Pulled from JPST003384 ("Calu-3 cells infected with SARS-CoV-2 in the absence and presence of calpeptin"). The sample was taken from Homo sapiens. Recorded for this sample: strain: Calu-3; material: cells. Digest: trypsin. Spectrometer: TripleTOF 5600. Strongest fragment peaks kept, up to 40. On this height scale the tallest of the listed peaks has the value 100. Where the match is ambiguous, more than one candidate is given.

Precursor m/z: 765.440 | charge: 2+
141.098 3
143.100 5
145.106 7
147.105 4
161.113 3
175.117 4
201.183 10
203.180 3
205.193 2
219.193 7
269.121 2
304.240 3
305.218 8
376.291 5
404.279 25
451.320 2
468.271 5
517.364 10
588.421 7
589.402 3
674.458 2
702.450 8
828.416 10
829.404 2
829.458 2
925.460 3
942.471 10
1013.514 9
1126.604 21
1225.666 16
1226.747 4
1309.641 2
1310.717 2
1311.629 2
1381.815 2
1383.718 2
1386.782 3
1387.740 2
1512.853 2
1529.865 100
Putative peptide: (+304.21)-VLANPGNSQVAR (prob. 0.90)
PTMs: an iTRAQ 8-plex tag on the N-terminus; Molecular formula: C58[13C]7H112N21[15N]O20; Calculated monoisotopic mass: 1528.8628 Da; Intensity explained: 64%; Organism: Homo sapiens; Neutral mass: 1528.865 Da; Residues whose order the peaks leave open: P5-A11
Labelled peaks: 175.117: y1+, 269.121: internal NPG, 376.291: a1+, 404.279: b1+, 517.364: b2+, 702.450: b4+, 828.416: y8+, 925.460: y9-NH3+, 942.471: y9+, 1013.514: y10+, 1126.604: y11+, 1529.865: prec+